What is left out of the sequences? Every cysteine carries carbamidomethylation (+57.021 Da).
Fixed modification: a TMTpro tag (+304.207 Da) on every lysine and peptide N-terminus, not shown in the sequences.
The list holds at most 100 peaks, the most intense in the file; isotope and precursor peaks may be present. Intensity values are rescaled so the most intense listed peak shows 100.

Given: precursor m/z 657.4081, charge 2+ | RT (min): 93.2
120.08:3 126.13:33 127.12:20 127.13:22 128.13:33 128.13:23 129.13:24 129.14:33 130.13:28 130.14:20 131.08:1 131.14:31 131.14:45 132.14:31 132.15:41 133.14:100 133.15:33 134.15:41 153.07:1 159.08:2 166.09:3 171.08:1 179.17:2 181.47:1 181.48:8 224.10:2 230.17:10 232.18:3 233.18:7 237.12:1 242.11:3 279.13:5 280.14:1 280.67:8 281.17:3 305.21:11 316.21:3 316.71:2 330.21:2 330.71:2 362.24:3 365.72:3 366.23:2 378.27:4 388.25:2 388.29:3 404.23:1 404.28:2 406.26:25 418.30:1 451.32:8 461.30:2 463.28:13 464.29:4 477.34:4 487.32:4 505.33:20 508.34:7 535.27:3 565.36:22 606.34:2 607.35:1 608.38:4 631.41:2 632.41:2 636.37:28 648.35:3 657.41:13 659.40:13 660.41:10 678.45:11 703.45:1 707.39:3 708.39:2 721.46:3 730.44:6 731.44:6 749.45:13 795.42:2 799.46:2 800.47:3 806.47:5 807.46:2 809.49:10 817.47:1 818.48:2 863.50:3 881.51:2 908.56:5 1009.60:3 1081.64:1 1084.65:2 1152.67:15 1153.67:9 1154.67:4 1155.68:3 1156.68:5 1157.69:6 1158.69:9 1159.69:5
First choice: TVMIGGK
Probability correct: 0.99
Molecular formula: C46[13C]14H106N10[15N]4O15S; Theoretical neutral mass: 1312.8034 Da; Mass error: -1.3 ppm; Share of listed intensity explained: 76%; Backbone bonds with an ion: 6 of 6; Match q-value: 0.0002; Precursor neutral mass: 1312.802 Da; Order not fixed by the main ion series: none
Assigned peaks:
ion	m/z
reporter ion	126.13
reporter ion	127.12
reporter ion	127.13
reporter ion	128.13
reporter ion	128.13
reporter ion	129.13
reporter ion	129.14
reporter ion	130.13
reporter ion	130.14
reporter ion	131.14
reporter ion	131.14
reporter ion	132.14
reporter ion	132.15
reporter ion	133.14
reporter ion	133.15
reporter ion	134.15
cleaved tag	305.21
a1	378.27
b1	406.26
y1	451.32
a2	477.34
b2-H2O	487.32
b2	505.33
y2	508.34
y3	565.36
a3	608.38
b3	636.37
p(2+)	657.41
y4	678.45
a4	721.46
b4-H2O	731.44
b4	749.45
b5	806.47
y5	809.49
b6	863.50
y6	908.56

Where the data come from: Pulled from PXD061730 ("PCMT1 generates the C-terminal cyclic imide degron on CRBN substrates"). The study covers Homo sapiens and Mus musculus. Recorded for this sample: run type: fraction series; material: hippocampus; tmt channels: wild type and Crbn knockout mice (4 each); fraction: 4. The protease used was trypsin. Setup: Orbitrap Eclipse, HCD.